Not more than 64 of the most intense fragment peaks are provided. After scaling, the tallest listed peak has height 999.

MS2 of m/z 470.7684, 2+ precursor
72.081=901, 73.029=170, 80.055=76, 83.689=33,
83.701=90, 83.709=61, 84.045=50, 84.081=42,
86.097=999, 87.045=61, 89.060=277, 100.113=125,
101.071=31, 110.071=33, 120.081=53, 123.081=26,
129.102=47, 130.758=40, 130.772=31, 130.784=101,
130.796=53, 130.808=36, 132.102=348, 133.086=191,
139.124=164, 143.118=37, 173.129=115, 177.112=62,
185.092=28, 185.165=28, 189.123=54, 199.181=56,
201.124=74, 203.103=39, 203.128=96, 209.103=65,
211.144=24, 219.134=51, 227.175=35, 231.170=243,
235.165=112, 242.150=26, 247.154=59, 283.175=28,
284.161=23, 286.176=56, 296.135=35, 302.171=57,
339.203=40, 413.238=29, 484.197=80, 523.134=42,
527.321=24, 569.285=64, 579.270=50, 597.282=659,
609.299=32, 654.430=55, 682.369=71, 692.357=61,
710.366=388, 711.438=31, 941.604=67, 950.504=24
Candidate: AHSMGIIVL
P(correct): 99%
Modifications: none
Elemental formula: C42H73N11O11S
Monoisotopic mass: 939.5212 Da
Share of listed intensity explained: 57%
Protein match: 1,4-alpha-glucan-branching enzyme (GBE1, Q04446)
Peak identities:
72.081	imm. V
86.097	imm. L/I
110.071	imm. H
132.102	y1
199.181	int(II-CO)
209.103	b2
227.175	int(II)
231.170	y2
296.135	b3
484.197	b5
569.285	a6
579.270	b6-H2O
597.282	b6
682.369	a7
692.357	b7-H2O
710.366	b7

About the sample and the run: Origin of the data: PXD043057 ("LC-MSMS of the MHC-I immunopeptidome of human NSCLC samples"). Sample origin: Homo sapiens. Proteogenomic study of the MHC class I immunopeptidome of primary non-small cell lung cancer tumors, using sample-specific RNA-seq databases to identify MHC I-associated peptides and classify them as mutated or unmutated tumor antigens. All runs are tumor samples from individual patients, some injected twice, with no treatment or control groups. Sample conditions: material: lung tumor tissue; clinical group: non-small cell lung carcinoma; extract: MHC class I immunoprecipitation (W6/32), eluted peptides. Protease treatment was omitted before the peptides were measured. Recorded on orbitrap.